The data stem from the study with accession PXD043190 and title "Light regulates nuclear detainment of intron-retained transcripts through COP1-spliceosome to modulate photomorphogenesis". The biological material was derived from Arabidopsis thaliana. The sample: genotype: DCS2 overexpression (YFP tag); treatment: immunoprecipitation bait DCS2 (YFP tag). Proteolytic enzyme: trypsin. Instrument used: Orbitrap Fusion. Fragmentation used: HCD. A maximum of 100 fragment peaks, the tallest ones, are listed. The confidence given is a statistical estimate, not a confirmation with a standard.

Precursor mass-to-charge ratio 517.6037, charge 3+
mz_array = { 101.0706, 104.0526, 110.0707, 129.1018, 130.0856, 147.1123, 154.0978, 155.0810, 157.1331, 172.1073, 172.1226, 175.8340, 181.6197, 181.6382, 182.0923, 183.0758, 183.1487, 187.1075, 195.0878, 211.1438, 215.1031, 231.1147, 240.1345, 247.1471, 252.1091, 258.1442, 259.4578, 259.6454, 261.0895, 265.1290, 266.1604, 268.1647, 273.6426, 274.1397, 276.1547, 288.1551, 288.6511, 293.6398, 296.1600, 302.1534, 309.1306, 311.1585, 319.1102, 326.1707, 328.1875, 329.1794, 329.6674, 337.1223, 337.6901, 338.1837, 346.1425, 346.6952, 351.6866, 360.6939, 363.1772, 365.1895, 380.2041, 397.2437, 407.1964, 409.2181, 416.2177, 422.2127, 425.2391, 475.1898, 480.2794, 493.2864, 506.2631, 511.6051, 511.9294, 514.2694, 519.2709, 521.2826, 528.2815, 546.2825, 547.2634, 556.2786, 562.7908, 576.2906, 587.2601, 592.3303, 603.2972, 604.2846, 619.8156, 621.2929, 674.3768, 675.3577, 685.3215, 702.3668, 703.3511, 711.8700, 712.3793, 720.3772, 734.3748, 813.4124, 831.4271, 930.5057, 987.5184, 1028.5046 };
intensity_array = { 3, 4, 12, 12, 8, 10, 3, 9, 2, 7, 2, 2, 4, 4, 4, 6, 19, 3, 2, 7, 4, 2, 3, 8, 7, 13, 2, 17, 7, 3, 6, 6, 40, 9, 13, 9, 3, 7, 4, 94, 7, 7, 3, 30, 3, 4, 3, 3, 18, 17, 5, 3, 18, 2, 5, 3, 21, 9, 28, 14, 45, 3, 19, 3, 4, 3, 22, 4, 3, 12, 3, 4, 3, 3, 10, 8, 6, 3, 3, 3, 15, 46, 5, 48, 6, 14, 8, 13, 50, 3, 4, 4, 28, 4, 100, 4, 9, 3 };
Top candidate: QAINHGVPLDVMEK (confidence 99%)
Molecular formula: C67H111N19O21S; Theoretical neutral mass: 1549.7923 Da; Error: -1.9 ppm; Share of listed intensity explained: 78%; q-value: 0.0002; Peptide ends: one end was not made by the enzyme; Stretches of unproven order: A2-I3
Assignments: 101.0706 = a1+, 104.0526 = imm. M, 110.0707 = imm. H, 129.1018 = y1-H2O+, 130.0856 = y1-NH3+, 147.1123 = y1+, 172.1073 = a2+, 182.0923 = b2-H2O+, 183.0758 = b2-NH3+, 183.1487 = int. PL-CO, 187.1075 = int. DV-CO, 195.0878 = int. HG, 211.1438 = int. PL, 215.1031 = int. DV, 231.1147 = int. VM, 252.1091 = int. NH, 258.1442 = y2-H2O+, 261.0895 = int. ME, 273.6426 = b5-H2O++, 276.1547 = y2+, 296.1600 = b3-NH3+, 302.1534 = b6-H2O++, 309.1306 = int. NHG, 311.1585 = b6++, 326.1707 = int. PLD, 328.1875 = int. LDV, 346.1425 = int. DVM, 351.6866 = b7-H2O++, 360.6939 = b7++, 407.1964 = y3+, 409.2181 = b8++, 416.2177 = y7++, 422.2127 = int. INHG, 425.2391 = int. VPLD, 506.2631 = y4+, 511.6051 = parent-H2O+++, 511.9294 = parent-NH3+++, 514.2694 = b10-H2O++, 546.2825 = b5-H2O+, 547.2634 = b5-NH3+, 556.2786 = int. PLDVM, 562.7908 = y10++, 603.2972 = b6-H2O+, 604.2846 = b6-NH3+, 619.8156 = y11++, 621.2929 = y5+, 685.3215 = int. PLDVME, 702.3668 = b7-H2O+, 703.3511 = b7-NH3+, 711.8700 = y13++, 720.3772 = b7+, 734.3748 = y6+, 813.4124 = y7-H2O+, 831.4271 = y7+, 930.5057 = b9+, 987.5184 = y9+, 1028.5046 = b10-NH3+